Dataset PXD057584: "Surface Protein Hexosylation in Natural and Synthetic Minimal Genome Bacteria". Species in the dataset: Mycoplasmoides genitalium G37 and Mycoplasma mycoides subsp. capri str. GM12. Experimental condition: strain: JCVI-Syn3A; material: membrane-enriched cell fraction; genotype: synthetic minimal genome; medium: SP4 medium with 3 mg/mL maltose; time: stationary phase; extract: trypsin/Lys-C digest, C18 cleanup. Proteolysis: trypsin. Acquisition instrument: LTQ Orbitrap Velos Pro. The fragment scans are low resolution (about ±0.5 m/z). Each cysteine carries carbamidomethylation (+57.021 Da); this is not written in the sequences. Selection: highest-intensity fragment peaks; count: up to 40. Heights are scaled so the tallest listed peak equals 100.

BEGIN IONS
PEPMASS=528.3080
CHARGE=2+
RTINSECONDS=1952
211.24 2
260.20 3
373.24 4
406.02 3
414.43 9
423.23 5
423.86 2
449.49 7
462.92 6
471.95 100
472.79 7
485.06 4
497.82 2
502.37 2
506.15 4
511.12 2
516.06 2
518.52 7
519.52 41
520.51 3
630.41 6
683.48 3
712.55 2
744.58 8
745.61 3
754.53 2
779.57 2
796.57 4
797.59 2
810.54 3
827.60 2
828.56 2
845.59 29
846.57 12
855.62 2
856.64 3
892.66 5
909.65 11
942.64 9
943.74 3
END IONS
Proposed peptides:
#1 LPTNQELLK [99%]
Modified residues: none | Source protein: Alanine--tRNA ligase (alaS, P61704) | Residues: 613-621 | Residues whose order the peaks leave open: none
Interpreted peaks: 260.20 (y2); 502.37 (y4); 630.41 (y5); 744.58 (y6); 845.59 (y7); 942.64 (y8); 471.95 (y8++); 211.24 (b2); 683.48 (b6); 796.57 (b7); 909.65 (b8); 827.60 (y7-H2O); 414.43 (y7-H2O++); 779.57 (b7-NH3); 892.66 (b8-NH3); 519.52 (precursor-H2O++); 745.61 (y6 isotope); 797.59 (b7 isotope); 846.57 (y7 isotope); 943.74 (y8 isotope)